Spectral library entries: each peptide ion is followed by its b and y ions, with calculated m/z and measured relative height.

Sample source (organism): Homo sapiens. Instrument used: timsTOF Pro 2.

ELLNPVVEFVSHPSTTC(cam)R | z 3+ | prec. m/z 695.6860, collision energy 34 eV
596.2824	630	y(10)++
660.8037	595	y(11)++
710.3379	999	y(12)++
721.3298	833	y(6)+
759.8721	511	y(13)++
808.3985	250	y(14)++
858.3887	844	y(7)+
921.9620	880	y(16)++
945.4207	464	y(8)+

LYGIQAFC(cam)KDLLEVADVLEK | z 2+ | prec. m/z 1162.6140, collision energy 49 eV
389.2395	999	y(3)+
447.2602	476	b(4)+
488.3079	714	y(4)+
575.3188	698	b(5)+
603.3348	666	y(5)+
646.3559	159	b(6)+
674.3719	174	y(6)+
773.4404	856	y(7)+
793.4243	174	b(7)+
902.4829	919	y(8)+
1015.5670	491	y(9)+
1081.5499	619	b(9)+
1128.6511	365	y(10)+
1196.5769	380	b(10)+
1371.7729	460	y(12)+
1531.8036	396	y(13)+

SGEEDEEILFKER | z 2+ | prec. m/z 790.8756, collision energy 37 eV
403.1460	490	b(4)+
432.2565	418	y(3)+
579.3250	581	y(4)+
692.4090	581	y(5)+
776.2581	999	b(7)+
805.4930	400	y(6)+
889.3422	454	b(8)+
934.5356	236	y(7)+
1063.5782	563	y(8)+
1178.6052	763	y(9)+
1307.6478	182	y(10)+

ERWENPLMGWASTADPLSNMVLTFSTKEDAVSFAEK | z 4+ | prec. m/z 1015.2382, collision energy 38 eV
286.1510	999	b(2)+
347.1925	371	y(3)+
406.6879	685	b(6)++
463.2299	328	b(7)++
528.7502	728	b(8)++
557.2609	300	b(9)++
581.2930	143	y(5)+
601.2729	514	b(4)+
650.3006	471	b(10)++
685.8192	856	b(11)++
715.3158	385	b(5)+
729.3351	400	b(12)++
751.3985	571	y(7)+
779.8590	514	b(13)++
872.8911	799	b(15)++
925.4526	143	b(7)+
1021.4755	928	b(18)++
1052.5170	728	y(19)++
1056.4932	485	b(8)+
1109.0590	528	y(20)++
1113.5146	328	b(9)+
1157.5854	171	y(21)++
1215.0989	913	y(22)++
1250.6174	657	y(23)++
1300.6172	328	b(23)++
1301.1412	300	y(24)++
1344.6572	599	y(25)++
1370.6310	385	b(11)+
1380.1758	371	y(26)++
1501.7262	143	y(28)++

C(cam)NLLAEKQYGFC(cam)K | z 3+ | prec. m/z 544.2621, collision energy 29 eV
275.0808	358	b(2)+
307.1435	999	y(2)+
388.1649	760	b(3)+
415.2155	969	b(7)++
465.7287	895	y(7)++
501.2490	403	b(4)+
511.2333	567	y(4)+
530.2501	731	y(8)++
565.7686	671	y(9)++
622.3106	641	y(10)++
674.2966	775	y(5)+
678.8527	179	y(11)++
735.8741	149	y(12)++
802.3552	179	y(6)+
930.4502	343	y(7)+
957.4822	343	b(8)+
1059.4928	790	y(8)+
1130.5299	313	y(9)+

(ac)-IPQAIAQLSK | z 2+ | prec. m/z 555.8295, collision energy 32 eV
347.2289	273	y(3)+
475.2875	116	y(4)+
546.3246	999	y(5)+
659.4086	463	y(6)+
730.4457	641	y(7)+
858.5043	126	y(8)+
955.5571	421	y(9)+

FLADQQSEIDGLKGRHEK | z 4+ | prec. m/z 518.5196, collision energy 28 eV
261.1598	553	b(2)+
332.1969	244	b(3)+
377.7196	574	y(6)++
447.2238	106	b(4)+
462.7723	531	y(8)++
520.2858	361	y(9)++
575.2824	393	b(5)+
576.8278	744	y(10)++
626.3369	999	y(5)+
641.3491	446	y(11)++
684.8651	861	y(12)++
703.3409	553	b(6)+
754.4318	436	y(6)+
924.5374	106	y(8)+
1039.5643	213	y(9)+

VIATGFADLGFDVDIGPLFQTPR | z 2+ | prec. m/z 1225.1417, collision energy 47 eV
373.2194	852	y(3)+
442.2660	393	b(5)+
501.2780	999	y(4)+
589.3344	672	b(6)+
648.3464	590	y(5)+
775.3985	459	b(8)+
858.4832	393	y(7)+
888.4825	704	b(9)+
915.5047	852	y(8)+
945.5040	164	b(10)+
1028.5887	164	y(9)+
1143.6157	164	y(10)+
1207.5994	197	b(12)+
1242.6841	377	y(11)+
1306.6677	180	b(13)+
1357.7111	606	y(12)+
1534.7788	344	b(15)+
1561.8009	180	y(14)+

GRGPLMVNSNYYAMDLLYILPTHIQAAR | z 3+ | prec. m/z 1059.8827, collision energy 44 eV
356.2021	245	b(7)++
445.2518	296	y(4)+
447.2512	102	y(8)++
503.7933	459	y(9)++
560.3353	449	y(10)++
612.3286	112	b(6)+
641.8669	102	y(11)++
676.8244	367	b(12)++
698.4090	999	y(12)++
712.3430	224	b(13)++
796.4424	255	y(7)+
825.4399	510	b(8)+
835.3767	235	b(15)++
891.9188	255	b(16)++
893.4952	550	y(8)+
948.4608	255	b(17)++
1006.5792	326	y(9)+
1029.9924	459	b(18)++
1086.5344	897	b(19)++
1119.6633	510	y(10)+
1143.0765	357	b(20)++
1189.5782	316	b(11)+
1282.7267	102	y(11)+
1349.1801	316	y(23)++
1395.8107	316	y(12)+
1560.8097	102	y(27)++

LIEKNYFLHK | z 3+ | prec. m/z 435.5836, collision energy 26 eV
284.1717	596	y(2)+
356.2180	999	b(3)+
381.2133	596	b(6)++
397.2558	177	y(3)+
475.2664	564	y(7)++
539.7877	354	y(8)++
544.3242	758	y(4)+
596.3297	467	y(9)++
598.3559	370	b(5)+
707.3875	500	y(5)+
821.4304	338	y(6)+
949.5254	500	y(7)+

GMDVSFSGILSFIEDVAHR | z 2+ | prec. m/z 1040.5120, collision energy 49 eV
383.2150	979	y(3)+
403.1646	510	b(4)+
482.2834	999	y(4)+
986.5054	245	y(8)+
1073.5375	285	y(9)+
1186.6215	265	y(10)+
1443.7590	571	y(13)+

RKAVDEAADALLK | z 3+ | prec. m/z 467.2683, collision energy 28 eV
285.2033	141	b(2)+
285.6715	628	b(5)++
373.2809	628	y(3)+
385.7114	768	b(7)++
421.2299	333	b(8)++
444.3181	602	y(4)+
455.3089	359	b(4)+
478.7434	371	b(9)++
559.3450	128	y(5)+
570.3358	448	b(5)+
630.3821	897	y(6)+
699.3784	960	b(6)+
701.4192	500	y(7)+
770.4155	999	b(7)+
841.4526	141	b(8)+

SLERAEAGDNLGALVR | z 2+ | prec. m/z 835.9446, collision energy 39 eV
486.2671	400	b(4)+
742.4570	440	y(7)+
929.4323	879	b(9)+
1185.6222	879	y(12)+
1496.7704	999	b(15)+